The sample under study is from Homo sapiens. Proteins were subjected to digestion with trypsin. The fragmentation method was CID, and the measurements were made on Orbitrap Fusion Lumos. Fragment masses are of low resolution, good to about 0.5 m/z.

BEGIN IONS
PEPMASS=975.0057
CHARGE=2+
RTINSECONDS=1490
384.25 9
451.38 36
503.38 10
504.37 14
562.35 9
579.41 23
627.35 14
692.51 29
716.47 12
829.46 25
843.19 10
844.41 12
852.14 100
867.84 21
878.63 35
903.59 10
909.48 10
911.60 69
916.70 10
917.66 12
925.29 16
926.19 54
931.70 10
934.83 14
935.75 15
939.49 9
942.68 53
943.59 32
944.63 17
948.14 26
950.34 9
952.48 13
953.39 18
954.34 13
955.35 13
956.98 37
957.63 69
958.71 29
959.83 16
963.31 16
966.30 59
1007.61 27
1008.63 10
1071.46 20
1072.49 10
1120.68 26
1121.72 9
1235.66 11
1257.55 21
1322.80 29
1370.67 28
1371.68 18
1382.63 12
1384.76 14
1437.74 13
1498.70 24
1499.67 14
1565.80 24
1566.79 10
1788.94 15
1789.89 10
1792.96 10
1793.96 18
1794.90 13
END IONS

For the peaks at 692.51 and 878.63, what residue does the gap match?
Difference 186.12, in line with tryptophan (W) (residue mass 186.08).

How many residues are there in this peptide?
14 residues.

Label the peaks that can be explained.
451.38 y1 | 579.41 y2 | 692.51 y3 | 878.63 y4 | 1007.61 y5 | 1120.68 y6 | 1235.66 y7 | 1322.80 y8 | 1437.74 y9 | 1565.80 y11 | 852.14 y12++ | 384.25 b3 | 627.35 b6 | 829.46 b8 | 1071.46 b10 | 1257.55 b11 | 1370.67 b12 | 1498.70 b13 | 562.35 y2-NH3 | 916.70 y13-H2O++ | 966.30 precursor-H2O++ | 1008.63 y5 isotope | 1072.49 b10 isotope | 1121.72 y6 isotope | 1371.68 b12 isotope | 1499.67 b13 isotope | 1566.79 y11 isotope

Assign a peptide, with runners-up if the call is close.
#1 VFHGADSDIEWLQK[TMTpro] (prob. 99%)

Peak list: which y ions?
y1, y2, y3, y4, y5, y6, y7, y8, y9, y11 and y12.